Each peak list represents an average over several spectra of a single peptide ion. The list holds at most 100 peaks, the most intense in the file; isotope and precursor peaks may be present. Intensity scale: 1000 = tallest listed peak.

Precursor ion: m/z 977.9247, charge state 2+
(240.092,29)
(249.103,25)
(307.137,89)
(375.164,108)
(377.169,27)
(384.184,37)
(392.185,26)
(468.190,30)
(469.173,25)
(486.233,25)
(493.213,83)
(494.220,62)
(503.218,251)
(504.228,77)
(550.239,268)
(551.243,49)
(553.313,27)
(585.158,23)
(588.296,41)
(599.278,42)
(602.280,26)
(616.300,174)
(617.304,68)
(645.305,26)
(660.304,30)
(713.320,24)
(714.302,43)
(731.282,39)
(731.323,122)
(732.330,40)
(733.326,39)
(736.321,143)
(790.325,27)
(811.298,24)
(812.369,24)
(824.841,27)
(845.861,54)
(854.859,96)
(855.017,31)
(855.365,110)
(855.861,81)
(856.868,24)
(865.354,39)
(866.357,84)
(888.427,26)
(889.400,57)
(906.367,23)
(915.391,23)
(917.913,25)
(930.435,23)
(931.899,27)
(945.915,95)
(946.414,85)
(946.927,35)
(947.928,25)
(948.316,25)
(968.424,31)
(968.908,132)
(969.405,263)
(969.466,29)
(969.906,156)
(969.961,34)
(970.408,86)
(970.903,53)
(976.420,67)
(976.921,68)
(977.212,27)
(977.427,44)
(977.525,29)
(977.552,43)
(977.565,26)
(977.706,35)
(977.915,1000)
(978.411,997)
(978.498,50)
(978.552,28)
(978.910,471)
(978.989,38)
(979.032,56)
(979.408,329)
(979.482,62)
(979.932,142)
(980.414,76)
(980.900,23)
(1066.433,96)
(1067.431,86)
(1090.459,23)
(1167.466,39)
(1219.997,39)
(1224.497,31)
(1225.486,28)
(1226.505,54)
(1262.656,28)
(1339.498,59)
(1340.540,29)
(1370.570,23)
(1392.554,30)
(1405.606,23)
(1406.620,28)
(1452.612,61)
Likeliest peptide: M[Oxidation]VQQLDGTSNEWGWC[Carbamidomethyl]K [99%]
Modified residues: oxidation on M1 and carbamidomethylation on C15
Elemental formula: C83H123N23O28S2
Theoretical neutral mass: 1953.8349 Da
Bond coverage: 12 of 15
Source protein: Enolase 1 (ENO1, P26301)
Position in protein: 94-109
Order taken from the database: M1-V2, S9-N10, C15-K16
Annotated peaks: 307.14 (y2) | 375.16 (b3) | 493.21 (y3) | 503.22 (b4) | 504.23 (b4 M+1) | 550.24 (y4) | 551.24 (y4 M+1) | 599.28 (b5-NH3) | 616.30 (b5) | 617.30 (b5 M+1) | 713.32 (b6-H2O) | 714.30 (b6-NH3) | 731.32 (b6) | 732.33 (b6 M+1) | 736.32 (y5) | 845.86 (y14-H2O++) | 854.86 (y14++) | 855.37 (y14++ M+1) | 855.86 (y14++ M+2) | 865.35 (y6) | 889.40 (b8) | 945.92 (precursor-CH4SO++) | 946.41 (precursor-CH4SO++ M+1) | 946.93 (precursor-CH4SO++ M+2) | 968.91 (precursor-H2O++) | 969.41 (precursor-NH3++) | 969.91 (precursor-NH3++ M+1) | 970.41 (precursor-NH3++ M+2) | 970.90 (precursor-NH3++ M+3) | 977.92 (precursor++) | 978.41 (precursor++ M+1) | 978.91 (precursor++ M+2) | 979.41 (precursor++ M+3) | 1066.43 (y8) | 1067.43 (y8 M+1) | 1090.46 (b10) | 1167.47 (y9) | 1224.50 (y10) | 1225.49 (y10 M+1) | 1339.50 (y11) | 1405.61 (b12) | 1406.62 (b12 M+1) | 1452.61 (y12)

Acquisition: Taxonomy: Zea mays. Tandem mass spectra were obtained by CID.